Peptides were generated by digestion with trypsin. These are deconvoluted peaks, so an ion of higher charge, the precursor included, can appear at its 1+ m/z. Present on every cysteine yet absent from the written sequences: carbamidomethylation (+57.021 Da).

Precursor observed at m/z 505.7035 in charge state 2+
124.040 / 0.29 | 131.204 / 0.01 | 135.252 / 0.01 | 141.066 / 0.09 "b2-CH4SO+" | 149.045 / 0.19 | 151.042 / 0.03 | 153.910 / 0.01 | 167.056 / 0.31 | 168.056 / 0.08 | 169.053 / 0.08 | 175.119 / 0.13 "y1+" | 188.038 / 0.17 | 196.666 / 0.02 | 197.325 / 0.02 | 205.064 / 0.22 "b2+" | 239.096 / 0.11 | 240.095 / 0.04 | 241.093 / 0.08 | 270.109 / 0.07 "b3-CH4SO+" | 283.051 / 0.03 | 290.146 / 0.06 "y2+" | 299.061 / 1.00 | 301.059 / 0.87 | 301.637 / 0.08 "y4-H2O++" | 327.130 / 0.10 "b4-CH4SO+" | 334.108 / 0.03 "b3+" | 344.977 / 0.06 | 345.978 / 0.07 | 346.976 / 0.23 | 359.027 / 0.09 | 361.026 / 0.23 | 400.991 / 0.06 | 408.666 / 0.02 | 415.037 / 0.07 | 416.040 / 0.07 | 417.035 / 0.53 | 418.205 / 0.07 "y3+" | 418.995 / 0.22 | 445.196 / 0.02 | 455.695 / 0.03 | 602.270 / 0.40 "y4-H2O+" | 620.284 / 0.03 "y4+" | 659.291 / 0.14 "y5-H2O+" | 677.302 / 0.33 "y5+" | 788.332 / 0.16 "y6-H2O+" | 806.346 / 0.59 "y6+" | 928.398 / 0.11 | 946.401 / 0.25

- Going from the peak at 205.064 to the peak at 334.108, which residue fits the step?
  That is a gap of 129.044, so it matches glutamate (E) (residue mass 129.043).

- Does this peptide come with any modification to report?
  Yes, the peptide bears oxidation on M2 and oxidation on W5.

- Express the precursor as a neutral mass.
  Neutral mass: 1009.392 Da; formula: (m/z − 1.00728) × 2.

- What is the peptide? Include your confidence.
  GM[+15.9949]EGW[+15.9949]QDR (0.90)